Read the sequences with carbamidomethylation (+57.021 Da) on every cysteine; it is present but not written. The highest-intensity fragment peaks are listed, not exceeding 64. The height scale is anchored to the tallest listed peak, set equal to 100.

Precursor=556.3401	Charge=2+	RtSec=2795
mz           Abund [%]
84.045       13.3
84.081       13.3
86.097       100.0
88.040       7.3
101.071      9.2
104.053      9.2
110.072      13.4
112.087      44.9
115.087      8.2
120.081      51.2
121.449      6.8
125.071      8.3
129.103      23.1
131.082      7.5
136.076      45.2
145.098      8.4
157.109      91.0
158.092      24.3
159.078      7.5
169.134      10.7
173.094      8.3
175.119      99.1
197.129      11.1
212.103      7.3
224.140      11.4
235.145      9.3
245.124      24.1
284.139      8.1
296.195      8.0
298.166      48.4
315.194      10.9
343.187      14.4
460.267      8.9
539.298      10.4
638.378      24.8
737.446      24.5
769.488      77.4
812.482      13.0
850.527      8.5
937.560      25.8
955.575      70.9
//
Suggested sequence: RWPVVVLSR (very strong, 99%)
Modifications: none
Calculated mass: 1110.6662 Da
Precursor error: -0.5 ppm
Bonds covered: 6 of 8
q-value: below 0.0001
Precursor neutral mass: 1110.666 Da
Order not shown by the fragments: P3-V5
Assigned peaks:
- 175.119: y1
- 769.488: y7
- 955.575: y8
- 343.187: b2
- 638.378: b5
- 737.446: b6
- 850.527: b7
- 937.560: b8
- 157.109: y1-H2O
- 158.092: y1-NH3
- 245.124: y2-NH3
- 315.194: a2
- 169.134: int(PV-CO)
- 197.129: int(PV)
- 284.139: int(WP)
- 296.195: int(PVV)
- 86.097: immonium L/I
- 112.087: immonium R-NH3

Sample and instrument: The sample comes from Microbacterium sp. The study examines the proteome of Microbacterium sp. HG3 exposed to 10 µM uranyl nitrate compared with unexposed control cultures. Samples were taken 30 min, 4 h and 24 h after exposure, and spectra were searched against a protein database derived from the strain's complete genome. Conditions of this sample: strain: HG3. The digest was prepared with trypsin. Acquired on Q Exactive HF.